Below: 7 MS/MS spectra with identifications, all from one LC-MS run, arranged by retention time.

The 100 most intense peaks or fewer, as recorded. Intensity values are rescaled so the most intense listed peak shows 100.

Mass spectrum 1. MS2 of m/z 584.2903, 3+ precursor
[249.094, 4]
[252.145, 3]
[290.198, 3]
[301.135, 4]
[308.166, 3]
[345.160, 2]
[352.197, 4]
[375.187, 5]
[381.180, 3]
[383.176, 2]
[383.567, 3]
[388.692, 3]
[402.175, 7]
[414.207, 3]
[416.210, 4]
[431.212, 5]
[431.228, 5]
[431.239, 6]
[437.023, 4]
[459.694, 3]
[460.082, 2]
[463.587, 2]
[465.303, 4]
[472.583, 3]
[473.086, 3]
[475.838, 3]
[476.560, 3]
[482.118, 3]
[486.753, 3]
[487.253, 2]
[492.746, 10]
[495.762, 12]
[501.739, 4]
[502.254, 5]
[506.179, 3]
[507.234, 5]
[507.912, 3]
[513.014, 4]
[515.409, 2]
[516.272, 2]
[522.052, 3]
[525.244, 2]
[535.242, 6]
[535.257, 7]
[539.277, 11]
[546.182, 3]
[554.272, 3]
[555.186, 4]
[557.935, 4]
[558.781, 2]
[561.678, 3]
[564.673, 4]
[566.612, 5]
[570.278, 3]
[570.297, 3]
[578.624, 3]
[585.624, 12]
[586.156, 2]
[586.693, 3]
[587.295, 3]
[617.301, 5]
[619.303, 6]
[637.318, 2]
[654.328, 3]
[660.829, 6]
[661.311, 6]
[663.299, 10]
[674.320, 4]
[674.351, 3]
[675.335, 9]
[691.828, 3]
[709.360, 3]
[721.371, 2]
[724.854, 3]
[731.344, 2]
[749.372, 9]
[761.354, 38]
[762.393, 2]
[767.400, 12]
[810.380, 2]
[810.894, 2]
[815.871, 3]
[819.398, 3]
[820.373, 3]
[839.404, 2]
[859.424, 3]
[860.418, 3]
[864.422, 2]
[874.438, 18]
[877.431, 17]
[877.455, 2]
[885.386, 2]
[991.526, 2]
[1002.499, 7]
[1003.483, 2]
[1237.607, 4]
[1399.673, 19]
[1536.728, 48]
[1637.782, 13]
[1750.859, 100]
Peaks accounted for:
352.20,b3
375.19,b6++
381.18,y7++
402.18,int THY
414.21,y3-NH3
431.24,y3
486.75,b8-H2O++
487.25,b8-H2O++ M+1
492.75,y9-H2O++
495.76,b8++
535.24,int HYPH
539.28,b9++
558.78,b10-H2O++
570.28,y10++
578.62,p-NH3+++
587.30,b11-H2O++
617.30,y5
660.83,b12++
674.32,y6
691.83,y12-NH3++
724.85,b13++
749.37,b6
761.35,y7
810.38,y14-H2O++
819.40,y14++
859.42,b7-H2O
874.44,y8
877.43,b7
1002.50,y9
1399.67,y12
1536.73,y13
1637.78,y14
1750.86,p
Best candidate: LTHYPHQLSGGEQQR (high, 99%)
Formula: C75H115N25O24
Cleavages seen: 11 of 14
From protein: ABC transporter ATP-binding protein (CCNA_01835, A0A0H3CAF2)
Position in protein: 142-156

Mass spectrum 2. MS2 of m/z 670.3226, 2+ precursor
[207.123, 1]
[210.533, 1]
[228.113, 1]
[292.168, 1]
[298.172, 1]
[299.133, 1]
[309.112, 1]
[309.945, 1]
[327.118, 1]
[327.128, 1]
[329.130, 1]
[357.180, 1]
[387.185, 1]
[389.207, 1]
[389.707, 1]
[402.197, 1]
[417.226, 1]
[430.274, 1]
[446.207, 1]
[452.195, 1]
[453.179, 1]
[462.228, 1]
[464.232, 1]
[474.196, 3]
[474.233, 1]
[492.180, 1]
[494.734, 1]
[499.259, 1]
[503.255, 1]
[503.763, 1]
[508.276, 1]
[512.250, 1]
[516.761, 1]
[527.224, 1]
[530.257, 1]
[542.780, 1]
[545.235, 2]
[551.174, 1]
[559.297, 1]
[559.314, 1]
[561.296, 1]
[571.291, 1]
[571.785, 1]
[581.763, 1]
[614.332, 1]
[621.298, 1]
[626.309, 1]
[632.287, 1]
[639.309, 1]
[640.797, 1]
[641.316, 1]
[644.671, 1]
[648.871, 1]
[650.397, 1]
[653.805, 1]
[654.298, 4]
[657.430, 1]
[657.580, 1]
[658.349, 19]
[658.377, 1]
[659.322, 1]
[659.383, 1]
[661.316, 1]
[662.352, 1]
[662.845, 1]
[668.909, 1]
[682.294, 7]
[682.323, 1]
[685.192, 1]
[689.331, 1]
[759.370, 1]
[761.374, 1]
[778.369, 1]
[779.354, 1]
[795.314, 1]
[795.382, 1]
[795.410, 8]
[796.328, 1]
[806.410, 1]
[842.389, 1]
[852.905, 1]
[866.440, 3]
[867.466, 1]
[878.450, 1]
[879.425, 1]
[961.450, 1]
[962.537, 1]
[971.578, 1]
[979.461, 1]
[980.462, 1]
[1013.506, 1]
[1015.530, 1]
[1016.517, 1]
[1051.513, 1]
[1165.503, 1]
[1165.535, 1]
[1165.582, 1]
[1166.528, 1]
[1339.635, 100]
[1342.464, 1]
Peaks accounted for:
299.13,a4
309.11,b4-H2O
327.13,b4
387.19,int VTAD
389.21,y7-H2O++
462.23,y4
474.20,b5
527.22,b6-H2O
542.78,y10++
545.24,b6
561.30,y5
571.29,y11++
641.32,y6-NH3
654.30,a7
658.35,y6
661.32,p-H2O++
682.29,b7
778.37,y7-NH3
779.35,b8
795.41,y7
866.44,y8
961.45,b10-H2O
979.46,b10
980.46,b10 M+1
1013.51,y9
1165.54,b12
1339.64,p
Best candidate: (pyro)-QSGAFAHPVTADR (high, 99%)
Formula: C58H86N18O19
Cleavages seen: 10 of 12
From protein: Oligoendopeptidase F (CCNA_03422, A0A0H3CEW3)
Position in protein: 358-370

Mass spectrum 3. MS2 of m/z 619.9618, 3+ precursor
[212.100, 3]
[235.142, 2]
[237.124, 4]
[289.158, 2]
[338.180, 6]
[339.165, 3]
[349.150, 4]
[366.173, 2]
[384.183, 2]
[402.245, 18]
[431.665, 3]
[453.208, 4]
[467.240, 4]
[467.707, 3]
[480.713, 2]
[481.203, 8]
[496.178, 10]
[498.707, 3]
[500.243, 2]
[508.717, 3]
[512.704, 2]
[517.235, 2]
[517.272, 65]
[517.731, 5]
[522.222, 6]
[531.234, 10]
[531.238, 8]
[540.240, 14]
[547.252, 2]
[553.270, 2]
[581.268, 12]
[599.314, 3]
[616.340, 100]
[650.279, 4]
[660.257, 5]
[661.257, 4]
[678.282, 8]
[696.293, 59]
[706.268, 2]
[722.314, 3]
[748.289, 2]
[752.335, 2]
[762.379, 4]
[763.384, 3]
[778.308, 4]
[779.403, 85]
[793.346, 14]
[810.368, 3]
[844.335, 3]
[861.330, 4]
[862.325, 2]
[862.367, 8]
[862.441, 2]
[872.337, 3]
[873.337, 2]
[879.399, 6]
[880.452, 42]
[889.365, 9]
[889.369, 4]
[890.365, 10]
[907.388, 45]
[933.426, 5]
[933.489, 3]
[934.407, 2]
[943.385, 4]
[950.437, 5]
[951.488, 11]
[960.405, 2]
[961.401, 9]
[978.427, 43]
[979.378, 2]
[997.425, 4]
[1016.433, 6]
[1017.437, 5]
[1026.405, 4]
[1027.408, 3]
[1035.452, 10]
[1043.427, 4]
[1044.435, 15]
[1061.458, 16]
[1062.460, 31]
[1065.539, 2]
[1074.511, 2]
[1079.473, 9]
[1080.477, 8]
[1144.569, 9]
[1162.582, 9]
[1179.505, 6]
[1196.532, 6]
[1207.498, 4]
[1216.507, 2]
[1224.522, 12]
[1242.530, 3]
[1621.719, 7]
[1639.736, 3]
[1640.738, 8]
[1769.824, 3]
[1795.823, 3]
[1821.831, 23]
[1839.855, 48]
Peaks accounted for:
289.16,y2
338.18,b3
402.25,y3
453.21,b4
467.24,y8-H2O++
480.71,b9-H2O++
481.20,b9-NH3++
496.18,int HDQD
500.24,y4-NH3
517.27,y4
531.23,b10-H2O++
540.24,b10++
547.25,int PNATY
553.27,a5
581.27,b5
599.31,y5-NH3
616.34,y5
678.28,b6-H2O
696.29,b6
752.34,y13-NH3++
762.38,y6-NH3
763.38,y6-NH3 M+1
779.40,y6
793.35,b7
862.44,y7-H2O
879.40,a8
880.45,y7
890.37,b8-NH3
907.39,b8
950.44,a9
951.49,y8
961.40,b9-NH3
978.43,b9
1061.46,b10-H2O
1065.54,y9
1079.47,b10
1080.48,b10 M+1
1144.57,y10-H2O
1162.58,y10
1224.52,b11-H2O
1242.53,b11
1639.74,y14-H2O
1640.74,y14-NH3
Best candidate: SLHDQDPNATYVDLNR (high, 99%)
Formula: C78H120N24O29
Cleavages seen: 12 of 15
From protein: Aspartyl/glutamyl-tRNA(Asn/Gln) amidotransferase subunit B (gatB, Q9A5L1)
Position in protein: 143-158

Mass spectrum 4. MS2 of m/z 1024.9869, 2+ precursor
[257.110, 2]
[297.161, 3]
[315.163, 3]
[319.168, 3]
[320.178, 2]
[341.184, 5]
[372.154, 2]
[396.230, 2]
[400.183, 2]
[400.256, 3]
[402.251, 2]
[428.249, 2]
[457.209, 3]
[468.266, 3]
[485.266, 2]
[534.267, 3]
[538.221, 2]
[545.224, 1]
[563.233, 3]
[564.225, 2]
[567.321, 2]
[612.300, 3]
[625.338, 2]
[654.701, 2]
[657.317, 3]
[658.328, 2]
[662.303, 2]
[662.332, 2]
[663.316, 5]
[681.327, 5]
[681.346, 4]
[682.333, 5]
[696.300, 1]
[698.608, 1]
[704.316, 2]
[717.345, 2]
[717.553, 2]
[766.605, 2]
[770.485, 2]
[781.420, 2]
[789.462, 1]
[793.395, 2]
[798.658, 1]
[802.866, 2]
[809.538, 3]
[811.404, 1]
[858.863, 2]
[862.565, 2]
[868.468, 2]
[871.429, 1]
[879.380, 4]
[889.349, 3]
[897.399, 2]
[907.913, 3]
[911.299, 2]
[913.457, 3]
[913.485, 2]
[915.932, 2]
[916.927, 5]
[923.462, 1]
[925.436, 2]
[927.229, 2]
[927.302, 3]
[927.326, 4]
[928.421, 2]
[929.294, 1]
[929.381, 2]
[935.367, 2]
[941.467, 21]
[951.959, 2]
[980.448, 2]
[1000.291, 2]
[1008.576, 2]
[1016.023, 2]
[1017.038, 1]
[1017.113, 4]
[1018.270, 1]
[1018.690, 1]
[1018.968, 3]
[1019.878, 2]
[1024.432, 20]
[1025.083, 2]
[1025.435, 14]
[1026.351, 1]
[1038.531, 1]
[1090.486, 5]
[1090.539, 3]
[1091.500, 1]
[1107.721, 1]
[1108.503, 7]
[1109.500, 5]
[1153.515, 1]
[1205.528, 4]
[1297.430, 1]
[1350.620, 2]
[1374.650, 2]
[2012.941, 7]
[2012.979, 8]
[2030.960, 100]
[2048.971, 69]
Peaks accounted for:
297.16,b3-H2O
315.16,b3
319.17,y3
400.26,a4
428.25,b4
485.27,b5
534.27,y5
657.32,b7
663.32,y6-H2O
681.33,y6
682.33,y6 M+1
802.87,y16-NH3++
879.38,y8-H2O
897.40,y8
915.93,y18-H2O++
923.46,b10-H2O
941.47,b10
1038.53,b11
1090.49,y10-H2O
1108.50,y10
1109.50,y10 M+1
1205.53,y11-NH3
1350.62,b14-H2O
1374.65,y13-H2O
Best candidate: VTNIGGDGLNPNTDFSQGSR (fairly high, 90%)
Formula: C84H133N27O33
Cleavages seen: 10 of 19
From protein: TonB-dependent outer membrane receptor ChvT (chvT, A0A0H3CCA6)
Position in protein: 345-364

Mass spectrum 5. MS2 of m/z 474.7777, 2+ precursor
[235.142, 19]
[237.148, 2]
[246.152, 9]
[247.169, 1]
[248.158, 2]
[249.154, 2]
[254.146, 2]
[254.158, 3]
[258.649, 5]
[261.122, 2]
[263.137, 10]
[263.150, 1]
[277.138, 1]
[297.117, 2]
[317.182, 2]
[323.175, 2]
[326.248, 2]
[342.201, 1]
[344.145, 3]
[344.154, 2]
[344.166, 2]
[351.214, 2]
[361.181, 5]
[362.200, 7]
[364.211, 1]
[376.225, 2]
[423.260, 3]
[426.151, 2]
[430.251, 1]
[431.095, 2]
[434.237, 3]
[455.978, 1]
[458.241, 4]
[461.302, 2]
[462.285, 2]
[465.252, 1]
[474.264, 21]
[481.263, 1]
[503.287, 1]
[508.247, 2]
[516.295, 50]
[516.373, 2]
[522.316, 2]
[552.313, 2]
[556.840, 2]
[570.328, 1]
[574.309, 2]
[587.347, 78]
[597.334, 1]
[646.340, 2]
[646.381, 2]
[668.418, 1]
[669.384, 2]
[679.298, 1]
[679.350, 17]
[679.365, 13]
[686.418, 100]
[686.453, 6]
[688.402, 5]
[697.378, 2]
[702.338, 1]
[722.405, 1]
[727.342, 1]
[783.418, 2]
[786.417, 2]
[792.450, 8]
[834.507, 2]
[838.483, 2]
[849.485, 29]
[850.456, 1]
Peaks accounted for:
235.14,a2
246.15,y2
263.14,b2
342.20,int LID
344.15,y3-NH3
361.18,y3
362.20,b3
570.33,y5-NH3
587.35,y5
668.42,y6-H2O
669.38,y6-NH3
686.42,y6
849.49,y7
Best candidate: VYVLIDAR (high, 99%)
Formula: C44H73N11O12
Cleavages seen: 5 of 7
From protein: Probable GTP-binding protein EngB (engB, B8H1E7)
Position in protein: 140-147

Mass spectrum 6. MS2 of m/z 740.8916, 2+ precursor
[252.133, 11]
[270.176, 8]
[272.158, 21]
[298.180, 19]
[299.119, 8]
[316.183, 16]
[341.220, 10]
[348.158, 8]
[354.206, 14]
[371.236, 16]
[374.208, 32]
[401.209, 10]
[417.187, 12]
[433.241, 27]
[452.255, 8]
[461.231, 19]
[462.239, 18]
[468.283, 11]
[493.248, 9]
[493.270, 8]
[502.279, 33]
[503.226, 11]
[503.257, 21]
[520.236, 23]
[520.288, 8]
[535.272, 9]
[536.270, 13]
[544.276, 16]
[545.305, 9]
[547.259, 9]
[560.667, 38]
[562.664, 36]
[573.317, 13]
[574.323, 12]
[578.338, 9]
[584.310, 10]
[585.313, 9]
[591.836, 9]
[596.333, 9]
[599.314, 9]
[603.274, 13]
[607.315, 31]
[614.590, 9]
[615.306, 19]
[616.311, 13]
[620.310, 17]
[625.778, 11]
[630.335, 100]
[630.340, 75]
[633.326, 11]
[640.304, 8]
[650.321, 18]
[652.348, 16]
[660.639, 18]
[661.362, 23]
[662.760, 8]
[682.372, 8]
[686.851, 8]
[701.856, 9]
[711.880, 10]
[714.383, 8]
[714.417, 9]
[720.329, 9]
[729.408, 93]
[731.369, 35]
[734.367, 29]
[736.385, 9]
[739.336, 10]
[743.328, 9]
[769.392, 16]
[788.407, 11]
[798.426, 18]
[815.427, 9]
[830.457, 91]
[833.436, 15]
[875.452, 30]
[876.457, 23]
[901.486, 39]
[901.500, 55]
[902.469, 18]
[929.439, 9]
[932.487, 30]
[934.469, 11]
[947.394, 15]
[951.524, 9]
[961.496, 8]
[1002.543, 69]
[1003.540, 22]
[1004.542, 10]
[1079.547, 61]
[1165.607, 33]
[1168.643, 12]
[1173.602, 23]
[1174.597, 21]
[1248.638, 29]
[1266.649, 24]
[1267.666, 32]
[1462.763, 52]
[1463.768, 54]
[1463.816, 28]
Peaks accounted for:
272.16,int ATV
298.18,b3-H2O
316.18,b3
371.24,y3
461.23,b4-H2O
493.27,y10-NH3++
502.28,y4
573.32,y5
630.34,y6
633.33,b6-H2O
729.41,y7
734.37,b7-H2O
830.46,y8
833.44,b8-H2O
901.49,y9
961.50,b10-H2O
1002.54,y10
1003.54,y10 M+1
1004.54,y10 M+2
1165.61,y11
1248.64,y12-H2O
1266.65,y12
Best candidate: TLTYTATVGAMPVR (high, 99%)
Formula: C65H109N17O20S
Cleavages seen: 10 of 13
From protein: Carboxypeptidase S1 (CCNA_03531, A0A0H3CDB9)
Position in protein: 66-79

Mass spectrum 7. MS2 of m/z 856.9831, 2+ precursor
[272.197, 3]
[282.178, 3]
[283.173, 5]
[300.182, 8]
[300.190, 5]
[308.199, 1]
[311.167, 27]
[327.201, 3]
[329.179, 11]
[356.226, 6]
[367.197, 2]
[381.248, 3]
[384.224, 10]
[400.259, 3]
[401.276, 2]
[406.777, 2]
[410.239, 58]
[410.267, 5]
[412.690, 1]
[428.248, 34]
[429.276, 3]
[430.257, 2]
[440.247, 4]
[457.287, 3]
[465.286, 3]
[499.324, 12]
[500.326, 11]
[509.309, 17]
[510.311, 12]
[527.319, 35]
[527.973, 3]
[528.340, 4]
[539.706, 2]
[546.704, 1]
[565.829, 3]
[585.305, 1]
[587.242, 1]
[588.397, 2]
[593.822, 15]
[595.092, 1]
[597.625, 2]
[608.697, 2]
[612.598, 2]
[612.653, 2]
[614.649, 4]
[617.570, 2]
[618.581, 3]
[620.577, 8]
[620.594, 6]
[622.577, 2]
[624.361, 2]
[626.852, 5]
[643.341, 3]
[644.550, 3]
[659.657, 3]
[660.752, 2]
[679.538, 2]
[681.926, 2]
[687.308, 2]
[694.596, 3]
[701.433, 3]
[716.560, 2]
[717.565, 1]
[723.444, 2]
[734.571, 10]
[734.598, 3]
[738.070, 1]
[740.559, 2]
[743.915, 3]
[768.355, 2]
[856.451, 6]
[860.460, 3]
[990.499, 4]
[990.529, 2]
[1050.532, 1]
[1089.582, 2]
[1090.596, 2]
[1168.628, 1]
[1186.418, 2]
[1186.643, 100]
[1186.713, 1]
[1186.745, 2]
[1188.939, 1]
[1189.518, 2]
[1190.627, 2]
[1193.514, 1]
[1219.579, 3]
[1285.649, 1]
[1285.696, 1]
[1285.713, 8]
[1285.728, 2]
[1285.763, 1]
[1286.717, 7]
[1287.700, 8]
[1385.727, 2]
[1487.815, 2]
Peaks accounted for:
300.19,int VTV
311.17,b4-H2O
329.18,b4
400.26,a5
410.24,b5-H2O
428.25,b5
499.32,a6
509.31,b6-H2O
527.32,b6
585.31,y11-NH3++
593.82,y11++
624.36,b7
701.43,y6
723.44,b8
990.53,y9
1089.58,y10
1168.63,y11-H2O
1186.64,y11
1285.71,y12
1286.72,y12 M+1
Best candidate: GAVTVVPVDSSNSVLLR (fairly high, 90%)
Formula: C74H129N21O25
Cleavages seen: 6 of 16
From protein: Type II secretion pathway protein D (pulD, A0A0H3C3Y1)
Position in protein: 221-237

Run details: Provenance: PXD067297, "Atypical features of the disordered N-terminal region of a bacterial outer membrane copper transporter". The sample was sourced from Caulobacter vibrioides NA1000. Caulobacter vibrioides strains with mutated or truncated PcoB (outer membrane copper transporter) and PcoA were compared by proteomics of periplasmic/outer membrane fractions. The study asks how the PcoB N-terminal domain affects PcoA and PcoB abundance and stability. Sample conditions: strain: NA1000; medium: PYE. The digesting enzyme was trypsin. The measurements were made on timsTOF Pro.